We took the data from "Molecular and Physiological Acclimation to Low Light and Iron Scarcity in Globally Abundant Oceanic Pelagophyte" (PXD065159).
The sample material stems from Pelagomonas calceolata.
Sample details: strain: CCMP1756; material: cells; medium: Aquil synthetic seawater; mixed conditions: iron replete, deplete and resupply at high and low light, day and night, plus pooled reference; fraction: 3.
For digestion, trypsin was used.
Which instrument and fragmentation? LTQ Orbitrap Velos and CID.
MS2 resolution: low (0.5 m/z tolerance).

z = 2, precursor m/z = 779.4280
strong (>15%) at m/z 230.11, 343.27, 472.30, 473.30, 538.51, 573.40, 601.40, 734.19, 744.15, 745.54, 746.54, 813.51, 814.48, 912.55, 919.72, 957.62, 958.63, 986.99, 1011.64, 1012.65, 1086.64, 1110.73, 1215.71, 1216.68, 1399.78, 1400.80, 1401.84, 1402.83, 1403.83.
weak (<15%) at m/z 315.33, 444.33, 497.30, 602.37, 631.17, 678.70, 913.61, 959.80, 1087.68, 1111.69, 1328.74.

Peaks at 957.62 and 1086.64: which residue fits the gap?
Spacing 129.02 -> glutamate (E), residue mass 129.04.

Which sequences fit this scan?
- (tmt)-IEEPDVVVLC(cam)R: very high, 99%

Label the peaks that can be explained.
a1 (315.33); b1 (343.27); a2 (444.33); b2 (472.30); b2 isotope (473.30); a3 (573.40); b3 (601.40); b3 isotope (602.37); y6 (745.54); y6 isotope (746.54); b5 (813.51); b5 isotope (814.48); b6 (912.55); b6 isotope (913.61); y8 (957.62); y8 isotope (958.63); b7 (1011.64); b7 isotope (1012.65); y9 (1086.64); y9 isotope (1087.68); b8 (1110.73); b8 isotope (1111.69); y10 (1215.71); y10 isotope (1216.68)

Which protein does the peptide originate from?
V-type proton ATPase subunit E (PECAL_3P11590, A0A8J2SEB7), residues 122 to 132.

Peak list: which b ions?
b1, b2, b3, b5, b6, b7 and b8.

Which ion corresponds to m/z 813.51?
Assignment for m/z 813.51: b5, i.e. the first 5 residues (IEEPD), charge 1+.

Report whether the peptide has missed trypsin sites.
Missed sites: 0.